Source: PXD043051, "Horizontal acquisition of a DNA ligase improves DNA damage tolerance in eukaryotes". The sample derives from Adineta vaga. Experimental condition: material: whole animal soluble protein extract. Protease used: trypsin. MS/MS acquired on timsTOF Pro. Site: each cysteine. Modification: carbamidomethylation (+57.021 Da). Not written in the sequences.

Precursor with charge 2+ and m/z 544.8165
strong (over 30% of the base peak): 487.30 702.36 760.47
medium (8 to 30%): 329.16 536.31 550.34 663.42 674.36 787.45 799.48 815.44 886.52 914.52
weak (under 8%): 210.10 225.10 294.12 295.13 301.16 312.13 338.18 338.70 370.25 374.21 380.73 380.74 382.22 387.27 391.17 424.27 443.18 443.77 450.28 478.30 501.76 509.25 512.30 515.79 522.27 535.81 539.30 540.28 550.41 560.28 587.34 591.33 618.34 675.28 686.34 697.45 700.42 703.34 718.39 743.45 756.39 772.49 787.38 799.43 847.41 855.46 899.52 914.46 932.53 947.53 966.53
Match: DGRPIYIVR (0.99)
Mods: none | Monoisotopic mass: 1087.6138 Da | Bonds covered: 7 of 8 | Residues whose order the peaks leave open: G2-R3
Peak assignments: y3 at 387.27 | y4 at 550.34 | y5 at 663.42 | y6 at 760.47 | y6^2 at 380.74 | y8^2 at 487.30 | b3 at 329.16 | b5 at 539.30 | b6 at 702.36 | b7 at 815.44 | b8 at 914.52 | y3-NH3 at 370.25 | y6-NH3 at 743.45 | y7-NH3^2 at 450.28 | b3-NH3 at 312.13 | b5-NH3 at 522.27 | a3 at 301.16 | a6 at 674.36 | a7 at 787.45 | a8 at 886.52 | parent-H2O^2 at 535.81 | parent-NH3^2 at 536.31 | int(PIY) at 374.21 | int(GRPI) at 424.27